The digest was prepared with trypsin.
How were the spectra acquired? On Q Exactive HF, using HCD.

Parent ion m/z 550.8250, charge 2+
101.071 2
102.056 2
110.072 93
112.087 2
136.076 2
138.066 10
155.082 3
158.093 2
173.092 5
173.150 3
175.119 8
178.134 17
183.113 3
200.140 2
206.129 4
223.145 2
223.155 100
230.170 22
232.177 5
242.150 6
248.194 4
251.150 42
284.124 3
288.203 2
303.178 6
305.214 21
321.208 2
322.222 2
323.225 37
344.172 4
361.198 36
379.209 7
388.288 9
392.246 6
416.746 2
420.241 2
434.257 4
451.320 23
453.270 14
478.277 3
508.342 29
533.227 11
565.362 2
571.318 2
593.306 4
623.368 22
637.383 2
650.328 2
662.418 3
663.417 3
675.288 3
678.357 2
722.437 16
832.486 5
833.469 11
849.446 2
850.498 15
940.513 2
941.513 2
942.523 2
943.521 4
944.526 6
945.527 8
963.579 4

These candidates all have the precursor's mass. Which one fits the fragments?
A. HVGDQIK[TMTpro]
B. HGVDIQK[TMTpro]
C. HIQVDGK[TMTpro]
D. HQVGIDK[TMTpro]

C - HIQVDGK[TMTpro]. Matches (b and y ions) = 3 for A, 3 for B, 11 for C and 3 for D.

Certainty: 0.99
Peak annotations: 223.155 is a2, 110.072 is imm(H), 251.150 is b2, 361.198 is b3-H2O, 508.342 is y2, 451.320 is y1, 623.368 is y3, 305.214 is whole tag, 722.437 is y4, 850.498 is y5, 833.469 is y5-NH3, 379.209 is b3, 242.150 is int IQ, 832.486 is y5-H2O, 963.579 is y6, 593.306 is b5, 478.277 is b4, 416.746 is y5-H2O++, 101.071 is imm(Q), 650.328 is b6